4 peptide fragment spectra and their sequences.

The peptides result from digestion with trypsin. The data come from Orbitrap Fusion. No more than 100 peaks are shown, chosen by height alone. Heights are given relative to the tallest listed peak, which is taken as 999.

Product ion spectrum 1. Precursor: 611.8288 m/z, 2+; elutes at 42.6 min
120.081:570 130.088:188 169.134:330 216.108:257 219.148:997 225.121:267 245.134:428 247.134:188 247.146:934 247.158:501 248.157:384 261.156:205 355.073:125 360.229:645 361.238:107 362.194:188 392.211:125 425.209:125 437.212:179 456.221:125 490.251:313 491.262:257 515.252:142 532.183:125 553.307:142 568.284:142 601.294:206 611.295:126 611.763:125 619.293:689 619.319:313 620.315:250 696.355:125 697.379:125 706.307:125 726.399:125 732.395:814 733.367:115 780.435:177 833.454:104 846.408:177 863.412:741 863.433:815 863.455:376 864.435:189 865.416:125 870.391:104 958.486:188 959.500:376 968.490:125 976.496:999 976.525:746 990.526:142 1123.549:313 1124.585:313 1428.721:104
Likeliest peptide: FVLMATEGLNK
Chance of being right: 90%
Error: +0.2 ppm
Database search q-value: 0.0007
Ion assignments:
immonium F 120.081
y1-NH3 130.088
a2 219.148
internal LM 245.134
b2 247.146
y2 261.156
b3 360.229
b4 491.262
y7 732.395
y8-NH3 846.408
y8 863.433
y8 M+1 864.435
y9-NH3 959.500
y9 976.525

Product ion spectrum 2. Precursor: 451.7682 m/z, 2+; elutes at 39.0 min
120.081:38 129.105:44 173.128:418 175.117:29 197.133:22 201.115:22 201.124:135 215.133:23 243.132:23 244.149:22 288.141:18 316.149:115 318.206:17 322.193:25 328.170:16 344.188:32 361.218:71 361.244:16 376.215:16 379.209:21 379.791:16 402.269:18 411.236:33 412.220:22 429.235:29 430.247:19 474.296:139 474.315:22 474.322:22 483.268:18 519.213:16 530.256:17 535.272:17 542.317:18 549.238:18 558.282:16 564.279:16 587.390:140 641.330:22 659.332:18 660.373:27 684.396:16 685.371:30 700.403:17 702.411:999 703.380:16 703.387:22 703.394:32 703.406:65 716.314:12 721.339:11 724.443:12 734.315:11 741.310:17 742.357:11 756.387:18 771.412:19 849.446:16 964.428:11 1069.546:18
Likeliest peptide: SIDLLVSR
Chance of being right: 99%
Error: -1.6 ppm
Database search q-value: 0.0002
Ion assignments:
a2 173.128
y1 175.117
b2 201.124
b3 316.149
y3-NH3 344.188
y3 361.218
b4 429.235
y4 474.296
b5 542.317
y5 587.390
y6-H2O 684.396
y6 702.411

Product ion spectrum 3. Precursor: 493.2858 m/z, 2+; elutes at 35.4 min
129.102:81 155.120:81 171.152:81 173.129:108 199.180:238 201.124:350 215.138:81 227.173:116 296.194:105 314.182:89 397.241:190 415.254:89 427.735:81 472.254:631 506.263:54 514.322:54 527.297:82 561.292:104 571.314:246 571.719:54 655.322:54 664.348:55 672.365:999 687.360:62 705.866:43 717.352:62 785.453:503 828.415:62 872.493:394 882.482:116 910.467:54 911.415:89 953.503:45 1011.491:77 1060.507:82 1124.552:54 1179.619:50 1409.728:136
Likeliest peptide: LSITVPAER
Chance of being right: 99%
Error: -3.4 ppm
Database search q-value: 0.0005
Ion assignments:
a2 173.129
b2 201.124
internal IT 215.138
b3-H2O 296.194
b4-H2O 397.241
b4 415.254
y8-H2O 2+ 427.735
y4 472.254
b5 514.322
y5 571.314
y6 672.365
y7 785.453
y8 872.493

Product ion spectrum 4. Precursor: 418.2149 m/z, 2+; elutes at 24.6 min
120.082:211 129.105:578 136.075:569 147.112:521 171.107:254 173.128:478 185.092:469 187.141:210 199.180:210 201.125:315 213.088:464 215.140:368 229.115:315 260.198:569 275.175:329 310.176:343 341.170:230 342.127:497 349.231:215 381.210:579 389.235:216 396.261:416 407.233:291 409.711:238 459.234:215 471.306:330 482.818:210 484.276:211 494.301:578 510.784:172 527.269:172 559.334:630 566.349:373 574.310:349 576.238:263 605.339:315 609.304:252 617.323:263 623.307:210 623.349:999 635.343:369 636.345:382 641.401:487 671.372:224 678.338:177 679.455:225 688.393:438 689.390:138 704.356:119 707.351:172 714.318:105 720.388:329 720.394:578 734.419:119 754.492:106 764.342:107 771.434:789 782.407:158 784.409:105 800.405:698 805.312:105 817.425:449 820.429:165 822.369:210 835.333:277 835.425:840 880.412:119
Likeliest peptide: DPELAYK
Chance of being right: 99%
Error: +3.5 ppm
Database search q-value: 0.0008
Ion assignments:
immonium Y 136.075
y1 147.112
a2 185.092
b2 213.088
y2 310.176
b3 342.127
y3 381.210
y4 494.301
y5-H2O 605.339
y5 623.349
y6 720.394
p 835.425